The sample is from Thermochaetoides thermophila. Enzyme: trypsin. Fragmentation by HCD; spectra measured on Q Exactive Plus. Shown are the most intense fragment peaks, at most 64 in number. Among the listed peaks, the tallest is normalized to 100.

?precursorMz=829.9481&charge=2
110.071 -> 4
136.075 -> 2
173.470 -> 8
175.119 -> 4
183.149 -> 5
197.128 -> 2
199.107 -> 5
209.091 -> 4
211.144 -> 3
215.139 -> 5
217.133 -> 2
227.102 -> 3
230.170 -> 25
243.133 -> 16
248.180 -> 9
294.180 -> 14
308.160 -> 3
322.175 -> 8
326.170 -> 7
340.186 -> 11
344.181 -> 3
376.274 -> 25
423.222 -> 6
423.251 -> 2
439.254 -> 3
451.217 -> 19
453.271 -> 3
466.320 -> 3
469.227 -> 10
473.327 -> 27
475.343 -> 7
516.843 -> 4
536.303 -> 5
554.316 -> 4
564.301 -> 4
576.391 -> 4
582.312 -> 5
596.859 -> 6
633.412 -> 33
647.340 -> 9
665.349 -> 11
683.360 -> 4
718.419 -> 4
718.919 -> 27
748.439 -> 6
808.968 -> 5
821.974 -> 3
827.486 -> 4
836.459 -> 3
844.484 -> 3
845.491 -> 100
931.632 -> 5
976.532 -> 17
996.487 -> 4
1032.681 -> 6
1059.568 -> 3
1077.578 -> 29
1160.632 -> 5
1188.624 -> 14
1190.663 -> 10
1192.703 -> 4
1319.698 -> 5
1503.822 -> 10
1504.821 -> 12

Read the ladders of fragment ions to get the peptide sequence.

The precursor sits at m/z 829.9481 with charge 2+, so the neutral mass is 1657.882 Da.

The y ions, taken from the C-terminus, build up from water plus a proton (19.018):
y1 376.274: +357.256 = K(+229.16)
y2 475.343: +99.069 = V
y3 576.391: +101.048 = T
y4 633.412: +57.021 = G
y5 748.439: +115.027 = D
y6 845.491: +97.052 = P
y7 976.532: +131.041 = M
y8 1077.578: +101.046 = T
y9 1190.663: +113.085 = L/I
y10 1319.698: +129.035 = E
Gap between the last y ion and the whole peptide (MH+): 339.19 = a gap (residues unknown)

In the b series, reading runs from the N-terminus and begins at a proton (1.007):
b2 227.102: +226.095 = a mass that would fit E + P
b3 340.186: +113.084 = L/I
b4 469.227: +129.041 = E
b5 582.312: +113.085 = L/I
b6 683.360: +101.048 = T

So far the sequence reads <226.095>LELTMPDGTVK[TMT6plex], with masses in place of the unread parts. L stands for leucine or isoleucine, which have the same mass.

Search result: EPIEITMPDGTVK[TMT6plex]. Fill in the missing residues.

The gap of 226.095 is EP, calculated 226.095.
The peptide's calculated mass is 1657.880 Da.

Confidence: confident
Interpreted peaks: y_6 = 845.49, y_4 = 633.41, y_8 = 1077.58, y_1 = 376.27, tag ion = 230.17, b_4-18 = 451.22, y_7 = 976.53, int. IE = 243.13, b_3 = 340.19, b_6-18 = 665.35, y_9 = 1190.66, b_4 = 469.23, b_3-18 = 322.18, y_2 = 475.34, int. EIT-18 = 326.17, y_5 = 748.44, int. PI-28 = 183.15, b_5 = 582.31, a_2 = 199.11, y_10 = 1319.70, int. IT = 215.14, a_5 = 554.32, b_2-18 = 209.09, b_5-18 = 564.30, y_3 = 576.39, b_6 = 683.36, y_6-18 = 827.49, int. PIEI = 453.27, y_8-18 = 1059.57, int. PI = 211.14, int. EIT = 344.18, b_2 = 227.10, y_6^2+ = 423.25, int. IT-18 = 197.13